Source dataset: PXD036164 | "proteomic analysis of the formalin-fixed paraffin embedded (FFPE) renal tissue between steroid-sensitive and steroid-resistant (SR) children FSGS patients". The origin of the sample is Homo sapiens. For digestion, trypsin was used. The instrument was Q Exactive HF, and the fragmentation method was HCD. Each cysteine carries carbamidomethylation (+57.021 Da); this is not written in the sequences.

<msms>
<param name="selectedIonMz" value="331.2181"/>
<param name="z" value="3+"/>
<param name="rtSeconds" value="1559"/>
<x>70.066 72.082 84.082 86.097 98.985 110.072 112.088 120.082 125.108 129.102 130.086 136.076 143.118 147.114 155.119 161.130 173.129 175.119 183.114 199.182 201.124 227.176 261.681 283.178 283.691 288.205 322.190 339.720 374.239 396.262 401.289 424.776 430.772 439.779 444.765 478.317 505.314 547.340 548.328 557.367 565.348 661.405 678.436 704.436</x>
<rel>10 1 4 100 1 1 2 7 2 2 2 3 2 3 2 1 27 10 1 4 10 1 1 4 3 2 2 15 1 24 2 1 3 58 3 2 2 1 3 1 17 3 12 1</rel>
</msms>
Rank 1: LSLISK(me2)FR, 0.70; ISLLSK(me2)FR, 0.20
The sequence fits with Ile and with Leu.
Measured neutral mass: 990.632 Da
Annotated peaks (top candidate):
y1 175.119
y2 322.190
y3 478.317
y4 565.348
y4^2 283.178
y5 678.436
y5^2 339.720
y6^2 396.262
y7^2 439.779
b2 201.124
y4-H2O 547.340
y5-NH3 661.405
y7-H2O^2 430.772
b2-H2O 183.114
a2 173.129
internal LI-CO 199.182
internal LI 227.176
immonium L/I 86.097
immonium R-NH3 112.088
immonium F 120.082